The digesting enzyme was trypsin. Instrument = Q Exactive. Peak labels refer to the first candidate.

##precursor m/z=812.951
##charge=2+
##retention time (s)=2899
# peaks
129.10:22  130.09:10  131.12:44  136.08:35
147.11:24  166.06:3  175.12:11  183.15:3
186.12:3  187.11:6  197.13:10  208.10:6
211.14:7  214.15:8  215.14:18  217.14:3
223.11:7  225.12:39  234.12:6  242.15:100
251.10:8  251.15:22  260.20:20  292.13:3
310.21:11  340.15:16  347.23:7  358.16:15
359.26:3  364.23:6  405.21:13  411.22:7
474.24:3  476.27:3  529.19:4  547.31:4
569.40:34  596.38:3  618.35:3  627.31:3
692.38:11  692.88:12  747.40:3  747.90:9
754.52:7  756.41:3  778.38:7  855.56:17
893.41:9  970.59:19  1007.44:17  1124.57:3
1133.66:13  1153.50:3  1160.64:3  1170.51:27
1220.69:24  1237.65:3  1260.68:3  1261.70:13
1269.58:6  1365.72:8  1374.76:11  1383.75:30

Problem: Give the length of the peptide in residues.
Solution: The peptide is 14 residues long.

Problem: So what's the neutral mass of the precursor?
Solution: (m/z − 1.00728) × 2 = 1623.887 Da.

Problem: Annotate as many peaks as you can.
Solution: y1 +K at 147.11; y2 +I at 260.20; y3 +V at 359.26; y5 +PL at 569.40; y7 +GK at 754.52; y8 +T at 855.56; y9 +D at 970.59; y10 +Y at 1133.66; y11 +S at 1220.69; y12 +Y at 1383.75; y12++ at 692.38; y13++ +Q at 756.41; b2 +LQ at 242.15; b3 +Y at 405.21; b12 at 1365.72; y1-H2O at 129.10; y1-NH3 at 130.09; y13-H2O++ at 747.40; y13-NH3++ at 747.90; b2-NH3 at 225.12; b4-H2O at 474.24; a2 at 214.15; int. PL-CO at 183.15; int. GK at 186.12; int. PL at 211.14; int. YS-CO at 223.11; int. YS at 251.10; int. QY at 292.13; int. PLV at 310.21; int. YSYD at 529.19; imm Y at 136.08; y12++ M+1 at 692.88

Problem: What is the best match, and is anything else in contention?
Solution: LQYSYDTGKPLVIK (very strong, 99%)
Further peaks fit a co-eluting peptide: ELDVYNDC[Carbamidomethyl]AAESLK, 2+, precursor 813.87. Ions: y3 at 347.23; b3 at 358.16; y4 at 476.27; y5 at 547.31; y6 at 618.35; y7 at 778.38; y9 at 1007.44; y10 at 1170.51; y11 at 1269.58